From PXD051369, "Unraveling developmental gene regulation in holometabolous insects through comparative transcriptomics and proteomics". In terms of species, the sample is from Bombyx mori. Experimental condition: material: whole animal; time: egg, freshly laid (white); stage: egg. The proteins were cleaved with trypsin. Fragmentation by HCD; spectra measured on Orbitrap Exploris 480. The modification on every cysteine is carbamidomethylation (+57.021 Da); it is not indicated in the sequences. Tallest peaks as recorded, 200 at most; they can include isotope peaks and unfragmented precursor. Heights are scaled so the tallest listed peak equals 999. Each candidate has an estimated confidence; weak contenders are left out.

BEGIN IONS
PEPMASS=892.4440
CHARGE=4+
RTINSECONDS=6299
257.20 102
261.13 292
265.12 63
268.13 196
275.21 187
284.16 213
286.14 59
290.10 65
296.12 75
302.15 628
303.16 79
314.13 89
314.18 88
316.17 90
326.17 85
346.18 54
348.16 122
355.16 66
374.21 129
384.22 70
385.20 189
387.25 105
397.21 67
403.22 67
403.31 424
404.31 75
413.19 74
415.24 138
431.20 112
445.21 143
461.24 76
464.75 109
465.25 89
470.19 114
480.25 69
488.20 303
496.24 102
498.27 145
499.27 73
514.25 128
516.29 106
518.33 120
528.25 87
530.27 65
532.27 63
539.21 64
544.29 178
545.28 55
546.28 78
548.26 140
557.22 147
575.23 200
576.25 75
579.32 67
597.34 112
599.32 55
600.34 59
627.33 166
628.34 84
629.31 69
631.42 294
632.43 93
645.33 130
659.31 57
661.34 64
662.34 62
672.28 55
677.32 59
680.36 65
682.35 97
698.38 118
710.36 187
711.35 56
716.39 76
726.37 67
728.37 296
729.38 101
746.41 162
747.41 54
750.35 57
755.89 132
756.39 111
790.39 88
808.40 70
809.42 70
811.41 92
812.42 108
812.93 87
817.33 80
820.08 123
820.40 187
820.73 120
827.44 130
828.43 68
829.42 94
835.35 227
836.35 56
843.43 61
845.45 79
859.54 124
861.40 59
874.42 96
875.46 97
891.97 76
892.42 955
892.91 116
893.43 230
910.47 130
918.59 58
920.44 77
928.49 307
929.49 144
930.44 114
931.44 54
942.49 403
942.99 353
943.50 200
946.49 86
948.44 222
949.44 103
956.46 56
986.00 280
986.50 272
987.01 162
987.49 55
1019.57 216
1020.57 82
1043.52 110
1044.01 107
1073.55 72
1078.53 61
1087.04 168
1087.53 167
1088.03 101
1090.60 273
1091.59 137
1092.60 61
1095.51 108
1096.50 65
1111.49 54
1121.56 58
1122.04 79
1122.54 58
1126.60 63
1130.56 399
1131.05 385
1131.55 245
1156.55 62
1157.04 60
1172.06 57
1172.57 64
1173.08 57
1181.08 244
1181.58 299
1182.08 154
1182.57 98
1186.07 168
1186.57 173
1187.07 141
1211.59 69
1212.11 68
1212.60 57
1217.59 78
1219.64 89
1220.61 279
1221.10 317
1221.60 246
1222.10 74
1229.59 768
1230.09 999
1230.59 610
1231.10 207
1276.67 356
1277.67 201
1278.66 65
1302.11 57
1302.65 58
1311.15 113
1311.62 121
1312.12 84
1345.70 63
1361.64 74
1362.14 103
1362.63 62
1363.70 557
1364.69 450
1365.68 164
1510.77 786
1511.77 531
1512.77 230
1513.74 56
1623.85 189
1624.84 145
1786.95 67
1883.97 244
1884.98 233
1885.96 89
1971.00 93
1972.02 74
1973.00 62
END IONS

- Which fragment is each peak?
  y2-H2O+ = 257.20, internal YP = 261.13, internal TY = 265.12, internal PTS-H2O = 268.13, y2+ = 275.21, internal PTS = 286.14, internal SSD = 290.10, b3+ = 302.15, b3+ 13C = 303.16, internal MAL = 316.17, internal SPY = 348.16, internal PYI = 374.21, a4+ = 387.25, y3+ = 403.31, y3+ 13C = 404.31, b4+ = 415.24, internal MALE = 445.21, internal VTYP = 461.24, internal PTSSD = 488.20, a5+ = 516.29, y4+ = 518.33, b5+ = 544.29, internal PTSSDS = 575.23, b6-H2O+ = 627.33, y5+ = 631.42, y5+ 13C = 632.43, b6+ = 645.33, y12++ = 682.35, b7-H2O+ = 728.37, b7-H2O+ 13C = 729.38, y13++ = 755.89, y13++ 13C = 756.39, y14++ = 812.42, y22+++ = 820.08, b8-H2O+ = 827.44, b8+ = 845.45, y7+ = 859.54, y23+++ = 874.42, b9-H2O+ = 928.49, b9-H2O+ 13C = 929.49, y16++ = 942.49, y16++ 13C = 942.99, y16++ 13C2 = 943.50, b9+ = 946.49, y17++ = 986.00, y17++ 13C = 986.50, y17++ 13C2 = 987.01, y8+ = 1019.57, y8+ 13C = 1020.57, y18++ = 1043.52, y19-NH3++ = 1078.53, y19++ = 1087.04, y19++ 13C = 1087.53, y19++ 13C2 = 1088.03, y9+ = 1090.60, y20-H2O++ = 1121.56, y20-NH3++ = 1122.04, y20-NH3++ 13C = 1122.54, y20++ = 1130.56, y20++ 13C = 1131.05, y20++ 13C2 = 1131.55, y31+++ = 1156.55, y21-H2O++ = 1172.06, y21++ = 1181.08, y21++ 13C = 1181.58, y21++ 13C2 = 1182.08, y21++ 13C3 = 1182.57, y10+ = 1219.64, y22-H2O++ = 1220.61, y22-H2O++ 13C = 1221.10, y22-H2O++ 13C2 = 1221.60, y22-H2O++ 13C3 = 1222.10, y22++ = 1229.59, y22++ 13C = 1230.09, y22++ 13C2 = 1230.59, y22++ 13C3 = 1231.10, y11+ = 1276.67, y11+ 13C = 1277.67, y23-H2O++ = 1302.11, y23++ = 1311.15, y12-H2O+ = 1345.70, y24++ = 1361.64, y24++ 13C = 1362.14, y12+ = 1363.70, y13+ = 1510.77, y13+ 13C = 1511.77, y13+ 13C2 = 1512.77, y14+ = 1623.85, y15+ = 1786.95, y16+ = 1883.97, y16+ 13C = 1884.98, y17+ = 1971.00, y17+ 13C = 1972.02

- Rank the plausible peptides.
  {"VMALETTVTYPTSSDSPYIFSGEACLDLDKKK": "very strong, 99%"}

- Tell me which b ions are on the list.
  b3, b4, b5, b6, b8 and b9.

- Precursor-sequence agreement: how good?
  Theoretical m/z = 892.4375, thus error = +7.3 ppm.